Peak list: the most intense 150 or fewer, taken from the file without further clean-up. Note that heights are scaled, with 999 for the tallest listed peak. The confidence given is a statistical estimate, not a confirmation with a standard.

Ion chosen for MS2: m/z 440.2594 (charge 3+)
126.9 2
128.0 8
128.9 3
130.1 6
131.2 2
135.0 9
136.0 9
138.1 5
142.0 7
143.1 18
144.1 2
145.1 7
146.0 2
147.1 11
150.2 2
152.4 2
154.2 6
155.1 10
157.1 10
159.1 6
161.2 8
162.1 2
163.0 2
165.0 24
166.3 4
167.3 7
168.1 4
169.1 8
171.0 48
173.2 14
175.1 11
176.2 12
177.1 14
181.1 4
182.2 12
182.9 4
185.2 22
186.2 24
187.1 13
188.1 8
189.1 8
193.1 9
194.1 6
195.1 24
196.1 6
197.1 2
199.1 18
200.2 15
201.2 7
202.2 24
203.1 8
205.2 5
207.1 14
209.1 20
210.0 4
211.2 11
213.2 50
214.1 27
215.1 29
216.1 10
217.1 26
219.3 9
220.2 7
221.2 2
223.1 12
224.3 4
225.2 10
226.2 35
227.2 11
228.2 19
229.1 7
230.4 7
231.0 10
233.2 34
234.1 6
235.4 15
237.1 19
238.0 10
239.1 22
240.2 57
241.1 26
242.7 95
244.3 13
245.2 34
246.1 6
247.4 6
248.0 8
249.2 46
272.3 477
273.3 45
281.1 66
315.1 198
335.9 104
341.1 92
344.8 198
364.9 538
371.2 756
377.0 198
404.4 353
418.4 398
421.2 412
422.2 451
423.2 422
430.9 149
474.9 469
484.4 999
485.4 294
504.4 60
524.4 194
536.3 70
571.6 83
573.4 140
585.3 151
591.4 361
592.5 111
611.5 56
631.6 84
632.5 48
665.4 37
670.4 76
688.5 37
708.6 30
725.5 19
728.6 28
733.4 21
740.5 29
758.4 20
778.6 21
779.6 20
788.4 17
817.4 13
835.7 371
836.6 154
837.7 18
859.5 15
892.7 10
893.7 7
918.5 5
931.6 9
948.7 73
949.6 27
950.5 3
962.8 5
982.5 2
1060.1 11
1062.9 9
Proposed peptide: [+57.0215]-LHPVSPFLVPR
Certainty: 60%
Close rivals: LH[+57.0215]PVSPFLVPR (20%)
The peaks do not settle the modification site.
Identified fragments under the best match:
| m/z | ion |
|---|---|
| 186.2 | y3^2+ |
| 242.7 | y4^2+ |
| 272.3 | y2 |
| 335.9 | b6-18^2+ |
| 344.8 | b6^2+ |
| 364.9 | y6^2+ |
| 371.2 | y3 |
| 418.4 | b7^2+ |
| 474.9 | b8^2+ |
| 484.4 | y4 |
| 485.4 | y4 13C |
| 504.4 | b4 |
| 524.4 | b9^2+ |
| 591.4 | b5 |
| 592.5 | b5 13C |
| 631.6 | y5 |
| 670.4 | b6-18 |
| 688.5 | b6 |
| 728.6 | y6 |
| 948.7 | b8 |
| 949.6 | b8 13C |

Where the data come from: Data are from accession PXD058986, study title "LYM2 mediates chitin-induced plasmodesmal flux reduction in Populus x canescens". This sample is of Populus tremula x Populus alba origin. Sample conditions: strain: INRA 717-1B4; material: leaf; extract: chitin bead affinity pull-down, SDS-PAGE gel slice in-gel tryptic digest. The protease used was trypsin. The instrument in this experiment was LTQ Orbitrap Velos. Fragments were measured at unit resolution, so match them within 0.5 m/z.